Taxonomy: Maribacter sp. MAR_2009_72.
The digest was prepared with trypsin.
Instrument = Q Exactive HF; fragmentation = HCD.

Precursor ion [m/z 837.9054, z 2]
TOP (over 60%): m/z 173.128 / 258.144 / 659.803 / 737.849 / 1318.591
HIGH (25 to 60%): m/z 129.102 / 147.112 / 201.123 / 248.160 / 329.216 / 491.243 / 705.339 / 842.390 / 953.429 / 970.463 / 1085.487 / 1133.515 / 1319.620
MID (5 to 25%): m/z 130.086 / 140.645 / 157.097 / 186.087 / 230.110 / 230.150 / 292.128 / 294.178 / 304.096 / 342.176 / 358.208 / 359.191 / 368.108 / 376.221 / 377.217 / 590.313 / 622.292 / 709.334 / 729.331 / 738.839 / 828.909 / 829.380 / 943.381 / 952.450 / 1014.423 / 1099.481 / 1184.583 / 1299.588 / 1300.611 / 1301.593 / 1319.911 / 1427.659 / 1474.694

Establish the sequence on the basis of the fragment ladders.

The precursor, m/z 837.9054 with charge state 2+, has neutral mass 1673.796 Da.

y ladder as read from the C-terminus, with water plus a proton (19.018) as the base:
y1 147.112: +128.094 = K
y2 248.160: +101.048 = T
y3 376.221: +128.061 = Q
y4 491.243: +115.022 = D
y5 590.313: +99.070 = V
y6 705.339: +115.026 = D
y7 842.390: +137.051 = H
y9 1133.515: +291.125 = tentatively Q + Y, order unknown
y11 1318.591: +185.076 = tentatively A + N, or G + Q, order unknown
y 1474.694: +156.103 = tentatively R, or G + V, order unknown
Between the last y ion and the whole peptide (MH+): 200.11 = tentatively L/I + S, or T + V, order unknown

The b ladder begins at 1.007 (a proton) and is read from the N-terminus:
b2 201.123: +200.116 = tentatively L/I + S, or T + V, order unknown
b3 258.144: +57.021 = G
b 970.463: +712.319 = a gap (residues unknown)
b 1085.487: +115.024 = D
b 1299.588: +214.101 = tentatively D + V, order unknown
b 1427.659: +128.071 = Q
Taking water and the last b ion from MH+ leaves 229.13 = tentatively K + T, order unknown

From b 258.144, y 1318.591 and the neutral mass: 99.08 = V

From these steps alone: {200.116}GV{185.076}{291.125}HDVDQTK.

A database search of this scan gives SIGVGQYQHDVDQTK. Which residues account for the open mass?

200.116 = SI (calculated 200.116)
185.076 = GQ (calculated 185.080)
291.125 = YQ (calculated 291.122)
Whole peptide: calculated 1673.801 Da, measured 1673.796.

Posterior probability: 0.99
Interpreted peaks:
147.112,y1 +K
248.160,y2 +T
376.221,y3 +Q
491.243,y4 +D
590.313,y5 +V
705.339,y6 +D
842.390,y7 +H
1133.515,y9 +YQ
1318.591,y11 +GQ
659.803,y11++
709.334,y12++ +V
1474.694,y13 +G
737.849,y13++
201.123,b2 +SI
258.144,b3 +G
970.463,b9
1085.487,b10 +D
1184.583,b11 +V
1299.588,b12 +D
1427.659,b13 +Q
129.102,y1-H2O
130.086,y1-NH3
358.208,y3-H2O
359.191,y3-NH3
622.292,y10-H2O++
1300.611,y11-H2O
1301.593,y11-NH3
729.331,y13-NH3++
952.450,b9-H2O
953.429,b9-NH3
173.128,a2
230.150,a3
828.909,precursor-H2O++
829.380,precursor-NH3++
157.097,int(GV)
186.087,int(GQ)
292.128,int(QY)
342.176,int(GVGQ)